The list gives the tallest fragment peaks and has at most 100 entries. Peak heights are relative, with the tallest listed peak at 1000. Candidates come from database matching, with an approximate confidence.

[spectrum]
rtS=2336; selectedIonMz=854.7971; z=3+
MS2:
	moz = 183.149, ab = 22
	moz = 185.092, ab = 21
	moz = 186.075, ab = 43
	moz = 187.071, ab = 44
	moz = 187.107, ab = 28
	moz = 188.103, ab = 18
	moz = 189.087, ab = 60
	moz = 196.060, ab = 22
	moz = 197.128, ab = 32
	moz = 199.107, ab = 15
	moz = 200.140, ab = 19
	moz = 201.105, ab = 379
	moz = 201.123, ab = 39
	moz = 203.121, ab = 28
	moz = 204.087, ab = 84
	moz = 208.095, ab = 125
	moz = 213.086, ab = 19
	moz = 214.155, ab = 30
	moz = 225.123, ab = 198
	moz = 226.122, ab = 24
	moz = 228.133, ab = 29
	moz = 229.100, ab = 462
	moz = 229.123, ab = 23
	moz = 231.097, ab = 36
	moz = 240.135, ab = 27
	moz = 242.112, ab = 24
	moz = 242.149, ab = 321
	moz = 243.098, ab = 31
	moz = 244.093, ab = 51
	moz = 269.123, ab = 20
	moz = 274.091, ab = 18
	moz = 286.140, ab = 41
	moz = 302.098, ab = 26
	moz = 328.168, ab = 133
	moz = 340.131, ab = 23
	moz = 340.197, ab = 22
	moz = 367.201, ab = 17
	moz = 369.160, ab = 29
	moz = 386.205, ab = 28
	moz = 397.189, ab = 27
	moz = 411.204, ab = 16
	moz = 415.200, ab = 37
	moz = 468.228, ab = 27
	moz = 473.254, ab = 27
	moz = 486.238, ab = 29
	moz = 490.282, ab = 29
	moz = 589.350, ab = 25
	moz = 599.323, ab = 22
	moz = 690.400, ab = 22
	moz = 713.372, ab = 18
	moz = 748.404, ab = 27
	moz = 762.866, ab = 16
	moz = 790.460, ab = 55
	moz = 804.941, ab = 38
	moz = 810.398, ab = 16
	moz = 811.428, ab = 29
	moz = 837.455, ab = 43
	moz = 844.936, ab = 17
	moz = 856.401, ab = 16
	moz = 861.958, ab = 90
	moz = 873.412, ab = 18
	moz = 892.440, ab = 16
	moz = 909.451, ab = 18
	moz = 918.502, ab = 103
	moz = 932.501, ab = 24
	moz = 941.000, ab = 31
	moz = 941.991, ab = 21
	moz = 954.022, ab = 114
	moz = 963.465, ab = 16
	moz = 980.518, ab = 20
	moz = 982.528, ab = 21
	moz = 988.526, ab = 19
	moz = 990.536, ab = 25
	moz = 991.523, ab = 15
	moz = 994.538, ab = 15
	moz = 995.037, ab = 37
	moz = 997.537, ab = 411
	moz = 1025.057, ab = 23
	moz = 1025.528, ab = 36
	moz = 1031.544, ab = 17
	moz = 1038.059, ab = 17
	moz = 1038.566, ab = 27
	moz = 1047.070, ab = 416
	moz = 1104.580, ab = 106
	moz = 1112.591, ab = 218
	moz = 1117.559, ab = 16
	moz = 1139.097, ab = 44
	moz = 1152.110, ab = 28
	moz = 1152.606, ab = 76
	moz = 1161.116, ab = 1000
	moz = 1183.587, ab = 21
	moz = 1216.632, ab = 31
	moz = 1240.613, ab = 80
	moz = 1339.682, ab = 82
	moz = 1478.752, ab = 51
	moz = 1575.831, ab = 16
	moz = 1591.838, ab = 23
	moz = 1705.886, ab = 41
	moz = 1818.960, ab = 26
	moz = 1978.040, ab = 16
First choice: LQPMVSALNIRVGGTGMFTVRMAL - very high
Modifications: none | Molecular formula: C112H192N32O30S3 | Theoretical neutral mass: 2561.3644 Da | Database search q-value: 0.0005 | Protein: Uromodulin (UMOD, P07911) | Organism: Homo sapiens | Neutral mass: 2561.369 Da
Matched peaks:
490.28: y4
589.35: y5 +V
690.40: y6 +T
837.46: y7 +F
1025.53: y9 +GM
1183.59: y11 +GT
1240.61: y12 +G
1339.68: y13 +V
748.40: y14++ +R
804.94: y15++ +I
861.96: y16++ +N
918.50: y17++ +L
954.02: y18++ +A
997.54: y19++ +S
1047.07: y20++ +V
1112.59: y21++ +M
1161.12: y22++ +P
242.15: b2 +LQ
473.25: y4-NH3
1478.75: y14-NH3
1591.84: y15-NH3
1705.89: y16-NH3
1818.96: y17-NH3
988.53: y19-H2O++
1038.06: y20-H2O++
1038.57: y20-NH3++
1152.11: y22-H2O++
1152.61: y22-NH3++
1216.63: y23-NH3++
225.12: b2-NH3
214.16: a2
187.11: internal VS
200.14: internal LN-CO
201.11: internal PM-CO
201.12: internal TV
228.13: internal LN
229.10: internal PM
328.17: internal PMV
386.21: internal SALN
415.20: internal PMVS
486.24: internal PMVSA
599.32: internal PMVSAL

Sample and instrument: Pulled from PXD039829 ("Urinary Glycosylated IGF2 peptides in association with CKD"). The sample is from Homo sapiens. Enzyme: none (no digestion step).